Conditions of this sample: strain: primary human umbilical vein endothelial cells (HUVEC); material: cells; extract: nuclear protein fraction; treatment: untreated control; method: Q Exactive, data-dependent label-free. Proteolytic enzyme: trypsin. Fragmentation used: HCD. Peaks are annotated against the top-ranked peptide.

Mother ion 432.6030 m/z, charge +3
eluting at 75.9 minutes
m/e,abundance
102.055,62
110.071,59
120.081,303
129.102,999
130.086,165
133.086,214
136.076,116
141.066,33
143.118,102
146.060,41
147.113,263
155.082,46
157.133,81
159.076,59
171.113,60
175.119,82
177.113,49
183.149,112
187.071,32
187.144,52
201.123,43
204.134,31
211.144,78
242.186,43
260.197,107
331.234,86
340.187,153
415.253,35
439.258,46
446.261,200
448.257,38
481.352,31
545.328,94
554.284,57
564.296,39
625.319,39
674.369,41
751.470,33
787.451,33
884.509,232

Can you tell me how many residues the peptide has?
Length: 12 residues.

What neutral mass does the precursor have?
Taking the proton mass 1.00728 off the m/z and then multiplying by 3 gives 1294.787 Da.

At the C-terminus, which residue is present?
It is lysine (K).

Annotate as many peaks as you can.
147.11 y1, 260.20 y2, 331.23 y3, 446.26 y4, 545.33 y5, 674.37 y6, 787.45 y7, 884.51 y8, 171.11 b2, 751.47 b7, 129.10 y1-H2O, 130.09 y1-NH3, 242.19 y2-H2O, 143.12 a2, 340.19 int. PLE, 439.26 int. PLEV, 554.28 int. PLEVN[+0.9840], 625.32 int. PLEVN[+0.9840]A, 102.06 E immonium

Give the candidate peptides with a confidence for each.
LGLKPLEVN[+0.9840]AIK
Confidence: secure

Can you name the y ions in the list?
y1, y2, y3, y4, y5, y6, y7 and y8.

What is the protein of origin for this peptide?
U4/U6.U5 tri-snRNP-associated protein 1 (SART1, O43290), residues 130 to 141.

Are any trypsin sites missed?
No.

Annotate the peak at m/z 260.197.
Peak m/z 260.197 -> y2: the last 2 residues (IK), charge 1+.